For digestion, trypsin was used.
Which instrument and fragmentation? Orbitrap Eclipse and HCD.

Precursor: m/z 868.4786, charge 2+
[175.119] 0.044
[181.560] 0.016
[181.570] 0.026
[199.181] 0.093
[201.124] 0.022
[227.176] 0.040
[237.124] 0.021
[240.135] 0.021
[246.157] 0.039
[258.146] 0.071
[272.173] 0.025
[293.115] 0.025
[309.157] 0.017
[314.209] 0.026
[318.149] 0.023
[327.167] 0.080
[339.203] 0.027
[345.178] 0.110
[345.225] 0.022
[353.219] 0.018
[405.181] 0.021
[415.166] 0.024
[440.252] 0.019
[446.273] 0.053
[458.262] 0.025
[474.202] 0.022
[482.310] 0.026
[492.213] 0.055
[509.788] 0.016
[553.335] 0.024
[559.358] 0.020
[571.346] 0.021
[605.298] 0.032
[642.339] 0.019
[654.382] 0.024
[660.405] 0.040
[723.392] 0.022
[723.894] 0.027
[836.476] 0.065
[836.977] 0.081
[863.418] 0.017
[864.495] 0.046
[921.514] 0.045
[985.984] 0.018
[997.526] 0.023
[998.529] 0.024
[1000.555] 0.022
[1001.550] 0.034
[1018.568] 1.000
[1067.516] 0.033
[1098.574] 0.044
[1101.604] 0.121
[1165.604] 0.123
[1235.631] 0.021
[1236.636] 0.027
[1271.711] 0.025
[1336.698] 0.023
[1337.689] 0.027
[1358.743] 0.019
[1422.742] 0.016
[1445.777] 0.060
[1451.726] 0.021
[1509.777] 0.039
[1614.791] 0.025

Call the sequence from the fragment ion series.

At charge 2+, a precursor m/z of 868.4786 gives a neutral mass of 1734.943 Da.

y ladder, starting at 19.018 for water plus a proton, read from the C-terminus:
y1 175.119: +156.101 = R
y2 246.157: +71.038 = A
y3 345.225: +99.068 = V
y4 446.273: +101.048 = T
y5 559.358: +113.085 = L/I
y6 660.405: +101.047 = T
y8 864.495: +204.090 = a gap consistent with F + G
y9 921.514: +57.019 = G
y10 1018.568: +97.054 = P
y11 1165.604: +147.036 = M(+15.99)
y13 1422.742: +257.138 = a gap consistent with E + K, or R + T
y14 1509.777: +87.035 = S
Subtract the last y ion from the whole peptide (MH+): 226.17 = a gap consistent with L/I + L/I

b ions, from the N-terminus, starting at a proton (1.007):
b2 227.176: +226.169 = a gap consistent with L/I + L/I
b3 314.209: +87.033 = S
b5 571.346: +257.137 = a gap consistent with E + K, or R + T

Reading, N- to C-terminus: [226.169 Da]S[257.137 Da]M(+15.99)PG[204.090 Da]TLTVAR (unresolved stretches are given as masses). I and L are not distinguished.

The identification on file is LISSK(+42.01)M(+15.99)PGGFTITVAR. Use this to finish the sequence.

226.169: LI, 226.168 by calculation
257.137: SK(+42.01), 257.138 by calculation
204.090: GF, 204.090 by calculation
The whole peptide comes to 1734.934 Da, against 1734.943 measured.

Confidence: firm, 99%
Interpreted peaks:
* 175.119 = y1
* 199.181 = a2
* 201.124 = int IS
* 227.176 = b2
* 240.135 = int SK(+42.01)-H2O
* 246.157 = y2
* 258.146 = int SK(+42.01)
* 314.209 = b3
* 318.149 = int K(+42.01)M(+15.99)
* 327.167 = int SSK(+42.01)-H2O
* 345.178 = int SSK(+42.01)
* 345.225 = y3
* 405.181 = int SK(+42.01)M(+15.99)
* 446.273 = y4
* 458.262 = int ISSK(+42.01)
* 492.213 = int SSK(+42.01)M(+15.99)
* 509.788 = y10²⁺
* 553.335 = b5-H2O
* 559.358 = y5
* 571.346 = b5
* 654.382 = b6-CH4SO
* 660.405 = y6
* 836.476 = prec-CH4SO²⁺
* 836.977 = prec-CH4SO²⁺ isotope
* 864.495 = y8
* 921.514 = y9
* 1000.555 = y10-H2O
* 1001.550 = y10-NH3
* 1018.568 = y10
* 1101.604 = y11-CH4SO
* 1165.604 = y11
* 1271.711 = y12-CH4SO
* 1358.743 = y13-CH4SO
* 1422.742 = y13
* 1445.777 = y14-CH4SO
* 1509.777 = y14